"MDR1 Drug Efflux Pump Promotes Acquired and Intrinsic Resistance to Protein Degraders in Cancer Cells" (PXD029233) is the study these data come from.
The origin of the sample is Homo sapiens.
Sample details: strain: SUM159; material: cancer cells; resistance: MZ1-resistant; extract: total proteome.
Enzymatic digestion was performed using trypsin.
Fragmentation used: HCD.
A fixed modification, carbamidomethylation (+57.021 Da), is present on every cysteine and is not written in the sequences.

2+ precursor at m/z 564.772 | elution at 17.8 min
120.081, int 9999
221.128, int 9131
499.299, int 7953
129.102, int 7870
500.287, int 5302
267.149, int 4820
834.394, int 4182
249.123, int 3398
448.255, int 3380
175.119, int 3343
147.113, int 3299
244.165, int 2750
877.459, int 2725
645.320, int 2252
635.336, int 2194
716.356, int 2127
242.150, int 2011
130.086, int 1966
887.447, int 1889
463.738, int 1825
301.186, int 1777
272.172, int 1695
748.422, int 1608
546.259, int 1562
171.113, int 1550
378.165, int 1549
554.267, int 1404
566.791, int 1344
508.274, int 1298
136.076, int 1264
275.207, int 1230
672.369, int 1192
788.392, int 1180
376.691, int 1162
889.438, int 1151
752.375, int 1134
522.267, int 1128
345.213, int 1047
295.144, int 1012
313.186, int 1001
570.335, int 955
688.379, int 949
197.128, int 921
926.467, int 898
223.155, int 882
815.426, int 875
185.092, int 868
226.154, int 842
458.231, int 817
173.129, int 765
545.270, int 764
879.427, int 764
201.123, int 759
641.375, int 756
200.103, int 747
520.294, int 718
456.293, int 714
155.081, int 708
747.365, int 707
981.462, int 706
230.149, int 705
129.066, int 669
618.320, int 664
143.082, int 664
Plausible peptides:
1. FFSEQQQSK (confidence 99%)
Mods: none; Formula: C50H73N13O17; Theoretical neutral mass: 1127.5247 Da; Intensity explained: 28%; Backbone bonds with an ion: 5 of 8; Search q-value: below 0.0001; From protein: Protein PRRC2C (PRRC2C, Q9Y520)
Annotated peaks:
120.081, int 9999 <imm. F>
221.128, int 9131 <none>
499.299, int 7953 <none>
129.102, int 7870 <y1-H2O>
500.287, int 5302 <none>
267.149, int 4820 <a2>
834.394, int 4182 <y7>
249.123, int 3398 <none>
448.255, int 3380 <none>
175.119, int 3343 <none>
147.113, int 3299 <y1>
244.165, int 2750 <none>
877.459, int 2725 <none>
645.320, int 2252 <none>
635.336, int 2194 <none>
716.356, int 2127 <none>
242.150, int 2011 <none>
130.086, int 1966 <y1-NH3>
887.447, int 1889 <none>
463.738, int 1825 <none>
301.186, int 1777 <none>
272.172, int 1695 <none>
748.422, int 1608 <none>
546.259, int 1562 <none>
171.113, int 1550 <none>
378.165, int 1549 <none>
554.267, int 1404 <none>
566.791, int 1344 <none>
508.274, int 1298 <none>
136.076, int 1264 <none>
275.207, int 1230 <none>
672.369, int 1192 <none>
788.392, int 1180 <none>
376.691, int 1162 <none>
889.438, int 1151 <none>
752.375, int 1134 <none>
522.267, int 1128 <none>
345.213, int 1047 <none>
295.144, int 1012 <b2>
313.186, int 1001 <none>
570.335, int 955 <none>
688.379, int 949 <none>
197.128, int 921 <none>
926.467, int 898 <none>
223.155, int 882 <none>
815.426, int 875 <none>
185.092, int 868 <none>
226.154, int 842 <none>
458.231, int 817 <none>
173.129, int 765 <none>
545.270, int 764 <none>
879.427, int 764 <none>
201.123, int 759 <none>
641.375, int 756 <none>
200.103, int 747 <none>
520.294, int 718 <none>
456.293, int 714 <none>
155.081, int 708 <none>
747.365, int 707 <y6>
981.462, int 706 <y8>
230.149, int 705 <none>
129.066, int 669 <none>
618.320, int 664 <y5>
143.082, int 664 <none>